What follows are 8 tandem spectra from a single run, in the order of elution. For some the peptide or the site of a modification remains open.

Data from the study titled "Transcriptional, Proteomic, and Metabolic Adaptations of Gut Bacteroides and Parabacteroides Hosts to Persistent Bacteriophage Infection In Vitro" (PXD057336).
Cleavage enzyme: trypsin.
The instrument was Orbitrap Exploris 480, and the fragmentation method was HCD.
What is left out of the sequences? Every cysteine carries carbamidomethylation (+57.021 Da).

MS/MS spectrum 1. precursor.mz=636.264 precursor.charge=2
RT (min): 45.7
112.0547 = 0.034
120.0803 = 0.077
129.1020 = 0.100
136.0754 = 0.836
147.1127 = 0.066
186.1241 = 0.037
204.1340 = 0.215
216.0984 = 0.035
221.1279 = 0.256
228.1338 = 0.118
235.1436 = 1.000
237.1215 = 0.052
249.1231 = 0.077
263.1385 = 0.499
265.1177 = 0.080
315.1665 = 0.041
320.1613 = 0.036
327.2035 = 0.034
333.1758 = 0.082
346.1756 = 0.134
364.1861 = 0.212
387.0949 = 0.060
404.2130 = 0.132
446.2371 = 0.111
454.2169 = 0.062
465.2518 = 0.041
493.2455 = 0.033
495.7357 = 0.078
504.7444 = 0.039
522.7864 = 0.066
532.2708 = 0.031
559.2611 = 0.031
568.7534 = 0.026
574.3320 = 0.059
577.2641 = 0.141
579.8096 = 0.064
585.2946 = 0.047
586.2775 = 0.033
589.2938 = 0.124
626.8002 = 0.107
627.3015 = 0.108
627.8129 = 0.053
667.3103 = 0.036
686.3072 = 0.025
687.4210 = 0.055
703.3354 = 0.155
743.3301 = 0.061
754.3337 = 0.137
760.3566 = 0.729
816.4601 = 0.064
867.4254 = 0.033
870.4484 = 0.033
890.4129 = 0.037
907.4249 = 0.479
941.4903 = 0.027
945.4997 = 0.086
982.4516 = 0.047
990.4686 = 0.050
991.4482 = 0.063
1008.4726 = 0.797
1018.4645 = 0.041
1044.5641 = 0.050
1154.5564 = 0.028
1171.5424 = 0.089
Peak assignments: y5 (667.3103), y6 +S (754.3337), y7 +I (867.4254), y8 +D (982.4516), b3-H2O (387.0949), immonium Y (136.0754)
Peptide matches:
  ECDISAEEYR	90%
Monoisotopic mass: 1270.5136 Da
Neutral mass: 1270.513 Da
Likely also present: VYTFGNGQAEGK/2 at m/z 635.81, with y1 (147.1127), y2 (204.1340), b2 (263.1385), y3 (333.1758), b3 (364.1861), y4 (404.2130), y5 (532.2708), y6 (589.2938), y7 (703.3354), y8 (760.3566), y9 (907.4249), y10 (1008.4726), y11 (1171.5424)

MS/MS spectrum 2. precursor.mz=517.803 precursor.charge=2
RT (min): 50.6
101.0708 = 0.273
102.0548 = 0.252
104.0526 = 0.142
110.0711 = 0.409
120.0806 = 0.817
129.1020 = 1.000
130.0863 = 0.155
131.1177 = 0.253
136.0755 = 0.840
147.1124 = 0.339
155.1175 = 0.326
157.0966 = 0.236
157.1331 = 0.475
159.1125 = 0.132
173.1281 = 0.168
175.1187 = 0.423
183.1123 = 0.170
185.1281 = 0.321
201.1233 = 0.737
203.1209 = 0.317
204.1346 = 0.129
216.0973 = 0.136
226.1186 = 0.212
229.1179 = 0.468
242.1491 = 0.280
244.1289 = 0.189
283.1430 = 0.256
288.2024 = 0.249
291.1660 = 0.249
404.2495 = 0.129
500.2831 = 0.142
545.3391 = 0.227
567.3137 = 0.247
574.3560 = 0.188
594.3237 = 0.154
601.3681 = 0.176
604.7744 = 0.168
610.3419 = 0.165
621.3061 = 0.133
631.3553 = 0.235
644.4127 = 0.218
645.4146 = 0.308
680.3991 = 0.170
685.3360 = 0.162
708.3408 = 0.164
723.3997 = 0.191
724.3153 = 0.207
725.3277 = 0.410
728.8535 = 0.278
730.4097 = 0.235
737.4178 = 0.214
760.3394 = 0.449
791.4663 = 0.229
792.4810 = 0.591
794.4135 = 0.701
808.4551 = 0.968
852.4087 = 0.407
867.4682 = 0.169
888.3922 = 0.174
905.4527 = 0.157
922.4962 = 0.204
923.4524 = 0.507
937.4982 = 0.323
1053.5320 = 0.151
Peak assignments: y1 +R (175.1187), y5 (545.3391), y6 +V (644.4127), b2 +DK (244.1289), b2-H2O (226.1186), immonium F (120.0806)
Peptide matches:
  DKFVIVASR	45%
  KDFVEKIR	25%
Neutral mass: 1033.591 Da

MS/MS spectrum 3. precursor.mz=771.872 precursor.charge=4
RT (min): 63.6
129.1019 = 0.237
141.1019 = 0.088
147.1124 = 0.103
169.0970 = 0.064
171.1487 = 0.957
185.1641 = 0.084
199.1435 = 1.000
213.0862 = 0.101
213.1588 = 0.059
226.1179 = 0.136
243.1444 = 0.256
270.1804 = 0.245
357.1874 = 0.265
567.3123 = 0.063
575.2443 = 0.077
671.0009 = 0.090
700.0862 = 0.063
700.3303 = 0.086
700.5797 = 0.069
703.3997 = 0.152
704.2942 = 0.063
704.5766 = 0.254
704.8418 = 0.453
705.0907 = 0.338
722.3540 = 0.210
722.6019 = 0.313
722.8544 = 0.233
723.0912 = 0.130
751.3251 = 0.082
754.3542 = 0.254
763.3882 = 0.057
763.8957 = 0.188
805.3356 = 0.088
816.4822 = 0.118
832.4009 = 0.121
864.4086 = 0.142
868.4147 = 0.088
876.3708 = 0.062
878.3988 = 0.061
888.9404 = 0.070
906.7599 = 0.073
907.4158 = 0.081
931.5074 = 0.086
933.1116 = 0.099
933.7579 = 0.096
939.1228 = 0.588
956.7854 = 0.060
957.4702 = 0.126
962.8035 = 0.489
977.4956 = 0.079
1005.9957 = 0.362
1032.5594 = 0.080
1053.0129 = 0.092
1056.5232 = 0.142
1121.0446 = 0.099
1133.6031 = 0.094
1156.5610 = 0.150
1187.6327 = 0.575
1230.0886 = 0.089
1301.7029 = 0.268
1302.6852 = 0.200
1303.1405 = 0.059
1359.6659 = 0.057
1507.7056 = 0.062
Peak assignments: y1 +K (147.1124), y6 (703.3997), y7 +L (816.4822), y8 +D (931.5074), y9 +T (1032.5594), y10 +T (1133.6031), y10²⁺ (567.3123), y17²⁺ (957.4702), y18²⁺ +P (1005.9957), y18³⁺ (671.0009), y19²⁺ +T (1056.5232), y20²⁺ +E (1121.0446), y21²⁺ +A (1156.5610), y22²⁺ +F (1230.0886), y24³⁺ +GS (868.4147), y25³⁺ +D (906.7599), y26³⁺ +P (939.1228), b2 +VV (199.1435), b3 +A (270.1804), y1-H2O (129.1019), y12-NH3²⁺ (704.8418), a2 (171.1487), internal-AP-CO (141.1019), internal-AP (169.0970), internal-PD (213.0862), internal-PDGSFA (575.2443)
Peptide matches:
  VVAPDGSFAETPASKDSYETTDLGEKIEK	90%
Monoisotopic mass: 3083.4823 Da
Neutral mass: 3083.459 Da
Likely also present: NKNPLIILESCDK/2 at m/z 772.41, with b2 (243.1444), b3 (357.1874), y6 (751.3251), y7 (864.4086), y8 (977.4956), y10 (1187.6327)

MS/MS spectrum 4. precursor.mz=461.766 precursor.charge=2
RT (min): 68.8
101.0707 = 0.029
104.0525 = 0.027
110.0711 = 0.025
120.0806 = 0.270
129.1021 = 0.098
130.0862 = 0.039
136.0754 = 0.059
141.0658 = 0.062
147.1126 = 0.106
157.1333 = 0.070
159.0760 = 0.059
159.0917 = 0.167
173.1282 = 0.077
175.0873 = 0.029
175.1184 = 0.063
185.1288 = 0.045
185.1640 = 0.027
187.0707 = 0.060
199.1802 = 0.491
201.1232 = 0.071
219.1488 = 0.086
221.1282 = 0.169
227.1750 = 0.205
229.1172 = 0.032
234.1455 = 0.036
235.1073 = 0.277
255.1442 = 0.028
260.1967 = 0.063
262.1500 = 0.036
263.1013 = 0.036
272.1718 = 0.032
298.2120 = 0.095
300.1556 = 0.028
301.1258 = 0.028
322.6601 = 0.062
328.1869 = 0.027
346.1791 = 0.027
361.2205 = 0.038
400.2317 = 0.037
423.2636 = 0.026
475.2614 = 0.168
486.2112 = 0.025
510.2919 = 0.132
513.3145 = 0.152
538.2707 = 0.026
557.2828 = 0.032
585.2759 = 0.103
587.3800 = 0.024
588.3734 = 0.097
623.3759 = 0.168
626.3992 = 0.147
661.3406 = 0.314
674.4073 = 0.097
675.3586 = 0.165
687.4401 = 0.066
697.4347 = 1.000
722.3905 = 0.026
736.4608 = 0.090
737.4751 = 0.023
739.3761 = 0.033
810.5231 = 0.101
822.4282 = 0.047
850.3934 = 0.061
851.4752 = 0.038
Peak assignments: y1 +K (147.1126), y2 +I (260.1967), y3 +Y (423.2636), y4 +S (510.2919), y5 +I (623.3759), y6 +I (736.4608), b2 +AD (187.0707), b3 +I (300.1556), y1-H2O (129.1021), y1-NH3 (130.0862), a2 (159.0760), immonium Y (136.0754)
Peptide matches:
  ADIISYIK	90%
Monoisotopic mass: 921.5171 Da
Neutral mass: 921.517 Da
Likely also present: IIAILQPR/2 at m/z 462.30, with y1 (175.1184), b2 (227.1750), y2 (272.1718), b3 (298.2120), y3 (400.2317), y4 (513.3145), y5 (626.3992), y6 (697.4347), y7 (810.5231)

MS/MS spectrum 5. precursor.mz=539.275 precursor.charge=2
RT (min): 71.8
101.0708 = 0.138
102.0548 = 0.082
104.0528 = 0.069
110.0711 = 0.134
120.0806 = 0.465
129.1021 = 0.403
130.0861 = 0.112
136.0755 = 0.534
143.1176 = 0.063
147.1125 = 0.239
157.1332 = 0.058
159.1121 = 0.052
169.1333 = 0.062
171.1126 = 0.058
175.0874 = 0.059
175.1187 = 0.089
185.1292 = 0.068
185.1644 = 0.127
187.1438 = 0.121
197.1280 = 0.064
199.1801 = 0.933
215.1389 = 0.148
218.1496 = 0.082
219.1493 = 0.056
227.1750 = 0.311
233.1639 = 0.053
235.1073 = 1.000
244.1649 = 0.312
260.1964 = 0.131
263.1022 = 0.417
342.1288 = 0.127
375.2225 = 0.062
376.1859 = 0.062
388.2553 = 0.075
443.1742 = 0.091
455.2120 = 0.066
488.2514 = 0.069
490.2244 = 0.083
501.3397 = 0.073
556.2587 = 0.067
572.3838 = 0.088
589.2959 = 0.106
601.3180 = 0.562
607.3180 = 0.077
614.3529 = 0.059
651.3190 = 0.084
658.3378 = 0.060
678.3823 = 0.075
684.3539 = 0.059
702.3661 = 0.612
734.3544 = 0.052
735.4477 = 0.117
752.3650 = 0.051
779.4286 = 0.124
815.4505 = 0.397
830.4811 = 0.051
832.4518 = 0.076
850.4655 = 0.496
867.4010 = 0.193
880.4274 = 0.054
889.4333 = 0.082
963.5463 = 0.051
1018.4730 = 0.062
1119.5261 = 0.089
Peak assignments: y1 +K (147.1125), y2 +I (260.1964), y3 +D (375.2225), y5 +PE (601.3180), y6 +T (702.3661), y7 +I (815.4505), b2 +DF (263.1022), b3 +I (376.1859), y1-H2O (129.1021), y1-NH3 (130.0861), y6-H2O (684.3539), a2 (235.1073), internal-PED (342.1288), internal-TPED (443.1742), internal-PEDI (455.2120), immonium E (102.0548), immonium F (120.0806)
Peptide matches:
  DFITPEDIK	99%
Monoisotopic mass: 1076.5390 Da
Neutral mass: 1076.535 Da
Likely also present: KMDLYTQYAIAVAK/3 at m/z 538.96, with y2 (218.1496), y4 (388.2553), b4 (488.2514), y5 (501.3397), b5 (651.3190), b6 (752.3650), b7 (880.4274)

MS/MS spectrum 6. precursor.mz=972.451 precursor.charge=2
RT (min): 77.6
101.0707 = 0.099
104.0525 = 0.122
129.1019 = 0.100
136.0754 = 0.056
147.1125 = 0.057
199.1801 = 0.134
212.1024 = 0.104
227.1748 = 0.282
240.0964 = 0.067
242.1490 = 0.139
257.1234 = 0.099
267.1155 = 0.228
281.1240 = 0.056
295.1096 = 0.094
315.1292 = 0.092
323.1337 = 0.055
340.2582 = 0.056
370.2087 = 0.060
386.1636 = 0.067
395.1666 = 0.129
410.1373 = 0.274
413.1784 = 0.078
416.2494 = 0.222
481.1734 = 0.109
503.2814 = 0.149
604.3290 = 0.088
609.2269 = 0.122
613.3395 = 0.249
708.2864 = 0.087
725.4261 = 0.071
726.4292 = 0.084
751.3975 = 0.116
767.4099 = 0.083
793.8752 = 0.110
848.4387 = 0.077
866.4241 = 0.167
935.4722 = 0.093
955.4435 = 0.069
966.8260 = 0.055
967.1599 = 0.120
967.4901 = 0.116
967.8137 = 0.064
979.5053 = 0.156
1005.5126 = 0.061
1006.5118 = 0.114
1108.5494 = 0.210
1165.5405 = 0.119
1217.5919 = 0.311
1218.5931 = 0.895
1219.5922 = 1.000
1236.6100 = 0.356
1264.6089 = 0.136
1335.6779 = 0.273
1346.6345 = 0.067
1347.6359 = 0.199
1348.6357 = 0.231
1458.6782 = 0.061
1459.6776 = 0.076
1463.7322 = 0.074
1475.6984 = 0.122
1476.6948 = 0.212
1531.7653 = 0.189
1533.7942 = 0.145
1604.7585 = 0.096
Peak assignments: y1 +K (147.1125), y4 +PTA (416.2494), y5 +S (503.2814), y6 +T (604.3290), y7 +F (751.3975), y8 +D (866.4241), y9 +L (979.5053), y10 +E (1108.5494), y11 +Q (1236.6100), y12 +V (1335.6779), y13 +Q (1463.7322), b2 +MY (295.1096), b3 +D (410.1373), b4 +A (481.1734), b5 +Q (609.2269), y1-H2O (129.1019), y11-H2O (1218.5931), y11-NH3 (1219.5922), a2 (267.1155), internal-DAQ (315.1292), immonium Q (101.0707), immonium M (104.0525), immonium Y (136.0754)
Peptide matches:
  MYDAQVQELDFTSPTAK	99%
Monoisotopic mass: 1942.8982 Da
Neutral mass: 1942.887 Da
Likely also present: LLIQQEPDASSFPNGGIR/2 at m/z 971.51, with b2 (227.1748), b3 (340.2582), y6 (613.3395), y10 (1005.5126), y12 (1217.5919), y13 (1346.6345)

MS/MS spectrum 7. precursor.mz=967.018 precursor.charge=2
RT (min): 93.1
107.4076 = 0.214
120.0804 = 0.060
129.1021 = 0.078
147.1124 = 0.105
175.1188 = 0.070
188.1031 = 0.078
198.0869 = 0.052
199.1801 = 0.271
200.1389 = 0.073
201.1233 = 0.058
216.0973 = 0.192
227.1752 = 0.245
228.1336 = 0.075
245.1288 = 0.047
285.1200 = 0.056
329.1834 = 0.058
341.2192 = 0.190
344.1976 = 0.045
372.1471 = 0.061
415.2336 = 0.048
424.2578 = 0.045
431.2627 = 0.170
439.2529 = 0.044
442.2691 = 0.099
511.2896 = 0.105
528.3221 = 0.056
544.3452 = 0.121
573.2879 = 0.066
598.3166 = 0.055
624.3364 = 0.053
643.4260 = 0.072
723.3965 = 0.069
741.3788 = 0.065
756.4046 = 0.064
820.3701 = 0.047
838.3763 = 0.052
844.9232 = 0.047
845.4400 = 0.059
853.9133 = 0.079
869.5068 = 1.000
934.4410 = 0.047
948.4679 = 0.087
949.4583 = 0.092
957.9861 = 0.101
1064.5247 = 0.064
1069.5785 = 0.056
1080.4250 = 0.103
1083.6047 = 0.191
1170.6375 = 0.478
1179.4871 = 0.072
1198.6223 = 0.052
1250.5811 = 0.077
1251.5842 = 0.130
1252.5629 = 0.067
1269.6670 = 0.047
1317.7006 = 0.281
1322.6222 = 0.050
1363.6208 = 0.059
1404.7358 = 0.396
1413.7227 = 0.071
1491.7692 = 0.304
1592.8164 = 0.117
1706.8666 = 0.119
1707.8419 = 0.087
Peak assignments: y1 +K (147.1124), y4 +NAV (431.2627), y5 +I (544.3452), y8 +PEV (869.5068), y10 +DV (1083.6047), y11 +S (1170.6375), y12 +F (1317.7006), y13 +S (1404.7358), y14 +S (1491.7692), y15 +T (1592.8164), y16 +N (1706.8666), b2 +II (227.1752), b3 +N (341.2192), b4 +T (442.2691), b10 (1064.5247), y1-H2O (129.1021), y16-H2O²⁺ (844.9232), b4-H2O (424.2578), b5-H2O (511.2896), b6-H2O (598.3166), a2 (199.1801), internal-NT-CO (188.1031), internal-NT-H2O (198.0869), internal-IN-CO (200.1389), internal-NT (216.0973), internal-IN (228.1336), internal-INT (329.1834), internal-PEVI (439.2529), internal-PEVINA (624.3364), immonium F (120.0804)
Peptide matches:
  IINTSSFSDVPEVINAVK	99%
Monoisotopic mass: 1932.0204 Da
Neutral mass: 1932.021 Da

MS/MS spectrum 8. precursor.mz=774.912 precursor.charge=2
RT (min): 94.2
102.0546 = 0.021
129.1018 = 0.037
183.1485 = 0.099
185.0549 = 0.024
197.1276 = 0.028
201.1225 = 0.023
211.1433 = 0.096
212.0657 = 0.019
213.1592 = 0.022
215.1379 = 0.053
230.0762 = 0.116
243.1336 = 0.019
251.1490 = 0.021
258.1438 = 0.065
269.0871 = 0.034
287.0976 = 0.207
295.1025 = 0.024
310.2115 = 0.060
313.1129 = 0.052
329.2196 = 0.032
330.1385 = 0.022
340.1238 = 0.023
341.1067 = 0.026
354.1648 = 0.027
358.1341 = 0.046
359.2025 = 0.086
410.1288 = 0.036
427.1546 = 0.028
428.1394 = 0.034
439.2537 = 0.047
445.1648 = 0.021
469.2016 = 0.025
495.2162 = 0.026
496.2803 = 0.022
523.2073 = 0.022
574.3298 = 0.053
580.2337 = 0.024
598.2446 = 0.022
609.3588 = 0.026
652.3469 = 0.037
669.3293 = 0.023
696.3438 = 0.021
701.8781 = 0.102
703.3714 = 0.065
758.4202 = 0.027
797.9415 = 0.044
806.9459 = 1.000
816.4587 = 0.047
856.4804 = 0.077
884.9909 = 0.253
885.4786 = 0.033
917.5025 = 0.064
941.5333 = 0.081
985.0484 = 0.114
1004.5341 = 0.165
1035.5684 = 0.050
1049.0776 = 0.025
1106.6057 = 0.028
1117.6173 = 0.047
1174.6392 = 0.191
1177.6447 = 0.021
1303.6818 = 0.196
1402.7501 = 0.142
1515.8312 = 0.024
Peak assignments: y9 (1035.5684), y10 +A (1106.6057), y11 +A (1177.6447), b2 +EI (243.1336), y1-H2O (129.1018), y2-H2O (258.1438), y13-NH3 (1402.7501), y13-NH3²⁺ (701.8781), b3-H2O (354.1648), a1 (102.0546), a2 (215.1379)
Peptide matches:
  EIEAAGYELALLEK	90%
Monoisotopic mass: 1547.8083 Da
Neutral mass: 1547.809 Da